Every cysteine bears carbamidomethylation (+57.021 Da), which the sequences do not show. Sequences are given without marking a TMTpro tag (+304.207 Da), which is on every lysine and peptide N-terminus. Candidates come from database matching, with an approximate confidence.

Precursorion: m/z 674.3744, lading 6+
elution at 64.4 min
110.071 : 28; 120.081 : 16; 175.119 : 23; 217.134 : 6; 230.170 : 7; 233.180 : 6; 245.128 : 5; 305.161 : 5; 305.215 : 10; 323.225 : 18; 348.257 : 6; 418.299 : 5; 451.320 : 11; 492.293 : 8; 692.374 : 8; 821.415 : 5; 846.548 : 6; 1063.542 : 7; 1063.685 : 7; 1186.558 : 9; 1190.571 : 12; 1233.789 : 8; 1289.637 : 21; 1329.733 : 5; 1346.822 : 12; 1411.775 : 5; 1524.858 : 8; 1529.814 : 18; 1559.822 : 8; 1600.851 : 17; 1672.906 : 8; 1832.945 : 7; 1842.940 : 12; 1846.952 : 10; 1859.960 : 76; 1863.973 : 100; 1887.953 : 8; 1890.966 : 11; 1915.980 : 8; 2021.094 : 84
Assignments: immonium H (110.071) | immonium F (120.081) | y1 (175.119) | whole tag (305.215) | y5 (846.548) | y10 (1411.775) | y11 (1524.858) | b11 (1559.822) | b12 (1672.906) | b13 (1832.945) | b14-H2O (1915.980)
Proposed sequence: NELHSALQHPQLCTLPFLILANHQDKPAAR (tentative, 60%)
Precursor neutral mass: 4040.203 Da

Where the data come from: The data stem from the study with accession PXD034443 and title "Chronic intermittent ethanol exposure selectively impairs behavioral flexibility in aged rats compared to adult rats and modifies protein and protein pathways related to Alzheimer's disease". Sample source (organism): Rattus norvegicus. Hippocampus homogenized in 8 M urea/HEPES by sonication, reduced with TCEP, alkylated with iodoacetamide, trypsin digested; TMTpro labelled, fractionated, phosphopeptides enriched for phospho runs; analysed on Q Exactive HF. The sample: material: hippocampus; time: aged (70 weeks old at start); tmt mix: ethanol gavage and water gavage rats; fraction: 18. Enzyme: trypsin. Mass spectrometer: Q Exactive HF.